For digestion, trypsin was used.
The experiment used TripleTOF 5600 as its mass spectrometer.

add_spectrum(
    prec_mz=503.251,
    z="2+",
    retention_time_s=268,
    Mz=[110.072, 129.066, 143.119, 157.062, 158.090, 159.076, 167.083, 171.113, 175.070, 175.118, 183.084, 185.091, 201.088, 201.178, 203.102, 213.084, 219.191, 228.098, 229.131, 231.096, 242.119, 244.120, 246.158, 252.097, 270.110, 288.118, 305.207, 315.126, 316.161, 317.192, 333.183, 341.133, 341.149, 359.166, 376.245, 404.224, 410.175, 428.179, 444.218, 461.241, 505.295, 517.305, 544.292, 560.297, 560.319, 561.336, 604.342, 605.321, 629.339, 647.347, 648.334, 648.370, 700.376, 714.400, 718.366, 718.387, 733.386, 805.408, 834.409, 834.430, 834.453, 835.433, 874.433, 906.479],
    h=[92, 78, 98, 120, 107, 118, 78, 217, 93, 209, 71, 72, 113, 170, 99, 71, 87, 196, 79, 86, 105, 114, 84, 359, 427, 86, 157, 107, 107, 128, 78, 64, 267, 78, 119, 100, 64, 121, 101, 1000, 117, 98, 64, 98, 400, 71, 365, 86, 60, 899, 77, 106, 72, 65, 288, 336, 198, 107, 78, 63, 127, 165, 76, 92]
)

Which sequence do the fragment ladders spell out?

Neutral mass 1004.487 Da (precursor m/z 503.251, 2+).

Take water plus a proton (19.018) as the start and read the y series from the C-terminus:
y1 175.118: +156.100 = R
y2 246.158: +71.040 = A
y3 333.183: +87.025 = S
y4 404.224: +71.041 = A
y5 461.241: +57.017 = G
y6 560.319: +99.078 = V
y7 647.347: +87.028 = S
y8 718.387: +71.040 = A
y9 805.408: +87.021 = S
Subtract the last y ion from the whole peptide (MH+): 200.09 = a gap that fits A + E (order open)

Stepping through the b ions from the N-terminus, beginning from a proton (1.007):
b2 201.088: +200.081 = a gap that fits A + E (order open)
b3 288.118: +87.030 = S

From these steps alone: (200.081 Da)SASVGASAR.

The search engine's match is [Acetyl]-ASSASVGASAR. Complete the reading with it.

200.081 = [Acetyl]-AS (calculated 200.080)
Whole peptide: calculated 1004.489 Da, measured 1004.487.

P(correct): 90%
Interpreted peaks: internal GA = 129.066; internal SS-H2O = 157.062; y1-NH3 = 158.090; internal SA = 159.076; internal SS = 175.070; y1 = 175.118; b2 = 201.088; y2-NH3 = 229.131; y2 = 246.158; b3-H2O = 270.110; b3 = 288.118; y3-NH3 = 316.161; y3 = 333.183; b4-H2O = 341.149; y4 = 404.224; b5-H2O = 428.179; y5-NH3 = 444.218; y5 = 461.241; y6 = 560.319; y7-H2O = 629.339; y7 = 647.347; y8-H2O = 700.376; y8 = 718.387; y9 = 805.408; y10-H2O = 874.433